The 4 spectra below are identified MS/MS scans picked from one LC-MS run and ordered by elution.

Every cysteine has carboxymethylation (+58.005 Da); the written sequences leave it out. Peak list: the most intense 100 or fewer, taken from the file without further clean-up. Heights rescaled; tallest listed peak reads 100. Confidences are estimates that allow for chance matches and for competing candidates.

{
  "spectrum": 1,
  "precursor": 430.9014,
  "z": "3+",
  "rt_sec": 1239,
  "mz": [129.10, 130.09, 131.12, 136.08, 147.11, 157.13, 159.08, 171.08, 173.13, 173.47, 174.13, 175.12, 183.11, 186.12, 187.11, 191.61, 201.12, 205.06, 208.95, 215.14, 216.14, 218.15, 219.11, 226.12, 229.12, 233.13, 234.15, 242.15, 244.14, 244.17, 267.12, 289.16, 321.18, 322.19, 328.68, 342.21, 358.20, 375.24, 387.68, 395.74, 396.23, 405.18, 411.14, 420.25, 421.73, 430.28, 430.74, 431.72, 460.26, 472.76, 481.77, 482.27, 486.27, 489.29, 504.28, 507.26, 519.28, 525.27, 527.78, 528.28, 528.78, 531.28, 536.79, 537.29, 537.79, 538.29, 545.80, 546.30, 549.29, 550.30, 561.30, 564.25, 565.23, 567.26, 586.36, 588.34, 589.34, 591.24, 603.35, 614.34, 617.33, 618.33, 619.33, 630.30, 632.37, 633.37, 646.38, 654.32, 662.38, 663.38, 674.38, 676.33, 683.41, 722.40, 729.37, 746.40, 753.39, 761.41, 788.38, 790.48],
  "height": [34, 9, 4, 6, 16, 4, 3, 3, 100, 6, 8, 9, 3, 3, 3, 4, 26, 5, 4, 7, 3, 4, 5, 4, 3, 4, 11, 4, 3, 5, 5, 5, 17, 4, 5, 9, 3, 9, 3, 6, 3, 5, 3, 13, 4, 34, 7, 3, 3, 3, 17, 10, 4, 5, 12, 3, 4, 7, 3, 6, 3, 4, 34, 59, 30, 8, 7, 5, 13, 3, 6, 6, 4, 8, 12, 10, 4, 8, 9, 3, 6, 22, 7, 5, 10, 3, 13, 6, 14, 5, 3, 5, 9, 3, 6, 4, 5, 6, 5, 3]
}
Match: SLQGDKLEVSSK
Probability: 99%
Bond coverage: 9 of 11 | Stretches of unproven order: S1-L2, G4-D5
Peak labels: y1-18 = 129.10, y1-17 = 130.09, y1 = 147.11, a2 = 173.13, a2 13C = 174.13, b2-18 = 183.11, internal VS = 187.11, b2 = 201.12, y2-18 = 216.14, internal EV = 229.12, y2 = 234.15, internal LQ = 242.15, y3 = 321.18, y3 13C = 322.19, y7^2 = 395.74, y4 = 420.25, y9-18^2 = 472.76, y9^2 = 481.77, y9^2 13C = 482.27, y5-18 = 531.28, y10-18^2 = 536.79, y10-17^2 = 537.29, y10-17^2 13C = 537.79, y10-17^2 13C2 = 538.29, y10^2 = 545.80, y10^2 13C = 546.30, y5 = 549.29, y5 13C = 550.30, y6 = 662.38, y6 13C = 663.38, y7 = 790.48

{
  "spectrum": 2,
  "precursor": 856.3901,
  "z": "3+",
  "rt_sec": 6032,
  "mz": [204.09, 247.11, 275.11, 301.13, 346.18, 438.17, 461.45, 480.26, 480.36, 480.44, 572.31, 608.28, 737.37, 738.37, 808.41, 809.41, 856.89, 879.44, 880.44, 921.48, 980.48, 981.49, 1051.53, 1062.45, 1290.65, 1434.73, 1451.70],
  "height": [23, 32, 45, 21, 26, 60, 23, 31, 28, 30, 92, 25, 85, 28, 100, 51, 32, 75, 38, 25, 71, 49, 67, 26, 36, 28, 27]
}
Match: LCYVALDFEQEM[Oxidation]ATAASSSSLEK
Probability: 90%
Bond coverage: 8 of 22 | Stretches of unproven order: L1-C2, V4-A5, L6-M12, S17-K23
Peak labels: a2 = 247.11, b2 = 275.11, b3 = 438.17, b5 = 608.28, y7 = 737.37, y7 13C = 738.37, y8 = 808.41, y8 13C = 809.41, y9 = 879.44, y9 13C = 880.44, y10 = 980.48, y11 = 1051.53

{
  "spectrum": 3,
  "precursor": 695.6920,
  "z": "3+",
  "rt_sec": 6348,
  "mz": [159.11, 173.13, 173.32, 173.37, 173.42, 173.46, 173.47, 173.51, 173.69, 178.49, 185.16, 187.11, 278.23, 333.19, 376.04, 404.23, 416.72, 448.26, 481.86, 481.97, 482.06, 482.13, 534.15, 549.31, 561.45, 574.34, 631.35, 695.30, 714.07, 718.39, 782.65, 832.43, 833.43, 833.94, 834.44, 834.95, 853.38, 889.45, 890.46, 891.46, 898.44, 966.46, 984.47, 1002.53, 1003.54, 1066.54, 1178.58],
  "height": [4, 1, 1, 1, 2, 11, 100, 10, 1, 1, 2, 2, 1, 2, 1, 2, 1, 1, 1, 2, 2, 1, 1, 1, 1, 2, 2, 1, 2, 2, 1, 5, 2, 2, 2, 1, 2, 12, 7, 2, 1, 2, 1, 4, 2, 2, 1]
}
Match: SVATSFDYLVIGGGSGGLASAR
Probability: 90%
Bond coverage: 10 of 21 | Stretches of unproven order: S1-V2, A3-L9, G17-L18, S20-R22
Peak labels: a2 = 159.11, b2 = 187.11, y3 = 333.19, y4 = 404.23, y10^2 = 416.72, y6 = 574.34, y7 = 631.35, y8 = 718.39, y10 = 832.43, y10 13C = 833.43, y10 13C2 = 834.44, b8-18 = 853.38, y11 = 889.45, y11 13C = 890.46, y11 13C2 = 891.46, b9-18 = 966.46, b9 = 984.47, y12 = 1002.53, y12 13C = 1003.54

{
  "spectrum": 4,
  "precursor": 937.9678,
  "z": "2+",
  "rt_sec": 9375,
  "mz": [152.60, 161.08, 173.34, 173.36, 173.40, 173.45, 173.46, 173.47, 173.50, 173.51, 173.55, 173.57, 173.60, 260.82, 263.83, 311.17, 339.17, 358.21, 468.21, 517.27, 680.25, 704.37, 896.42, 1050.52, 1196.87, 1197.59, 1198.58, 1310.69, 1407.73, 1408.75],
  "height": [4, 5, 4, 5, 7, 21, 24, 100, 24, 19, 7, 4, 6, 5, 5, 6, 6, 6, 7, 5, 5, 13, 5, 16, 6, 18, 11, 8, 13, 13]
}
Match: [Gln->pyro-Glu]-QNLEPLFEQYINDLR
Probability: 90%
Bond coverage: 5 of 14 | Stretches of unproven order: Q1-L3, P5-L6, E8-I11, N12-R15
Peak labels: a3 = 311.17, b3 = 339.17, internal PLF = 358.21, b4 = 468.21, y4 = 517.27, y11^2 = 704.37, y8 = 1050.52, y9 = 1197.59, y11 = 1407.73, y11 13C = 1408.75

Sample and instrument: Organism: Sus scrofa. Recorded for this sample: material: vocal fold; treatment: native (not decellularized). Protein digestion was performed with trypsin. Data acquired on Orbitrap Fusion.